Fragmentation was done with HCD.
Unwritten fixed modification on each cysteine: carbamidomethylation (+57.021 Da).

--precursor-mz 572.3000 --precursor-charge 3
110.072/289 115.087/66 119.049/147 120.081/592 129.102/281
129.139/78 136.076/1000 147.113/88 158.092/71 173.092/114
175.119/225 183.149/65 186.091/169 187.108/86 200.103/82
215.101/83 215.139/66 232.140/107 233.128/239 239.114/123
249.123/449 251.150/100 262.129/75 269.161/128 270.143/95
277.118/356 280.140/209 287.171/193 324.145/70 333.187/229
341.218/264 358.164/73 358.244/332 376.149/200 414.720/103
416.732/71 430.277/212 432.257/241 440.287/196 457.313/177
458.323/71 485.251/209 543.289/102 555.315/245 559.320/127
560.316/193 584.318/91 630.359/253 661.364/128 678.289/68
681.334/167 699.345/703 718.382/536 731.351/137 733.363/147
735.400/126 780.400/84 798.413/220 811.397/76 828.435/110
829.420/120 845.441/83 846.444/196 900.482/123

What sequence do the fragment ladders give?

Neutral mass 1713.878 Da (precursor m/z 572.3000, 3+).

From a start of water plus a proton (19.018), the y ions read from the C-terminal end:
y1 175.119: +156.101 = R
y2 232.140: +57.021 = G
y3 333.187: +101.047 = T
y4 432.257: +99.070 = V
y5 560.316: +128.059 = Q
y6 661.364: +101.048 = T
y7 718.382: +57.018 = G
y8 846.444: +128.062 = Q
Whole peptide (MH+) minus the last y ion: 868.44 = an unresolved gap

b series, read from the N-terminus, beginning at a proton (1.007):
b2 239.114: +238.107 = a gap that could be H + T
b4 485.251: +246.137 = a gap that could be F + V
b5 584.318: +99.067 = V
b6 699.345: +115.027 = D
b7 798.413: +99.068 = V

The complement of y 846.444 lies 71.04 from b 798.413: A

The steps fix <gap 238.107><gap 246.137>VDVAQGTQVTGR, where a mass stands for residues that they leave open.

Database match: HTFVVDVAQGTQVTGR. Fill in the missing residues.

The gap of 238.107 is HT, calculated 238.107.
The gap of 246.137 is FV, calculated 246.137.
Calculated mass 1713.880 Da; observed 1713.878 Da.

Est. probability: 0.99
Annotated peaks:
699.345: b6+
120.081: imm F
718.382: y7+
249.123: int. TF
110.072: imm H
432.257: y4+
333.187: y3+
175.119: y1+
798.413: b7+
485.251: b4+
846.444: y8+
560.316: y5+
681.334: b6-H2O+
661.364: y6+
239.114: b2+
829.420: y8-NH3+
828.435: y8-H2O+
232.140: y2+
414.720: y8-H2O++
543.289: y5-NH3+
584.318: b5+
187.108: int. VD-CO
780.400: b7-H2O+
215.101: int. VD
200.103: int. AQ
158.092: y1-NH3+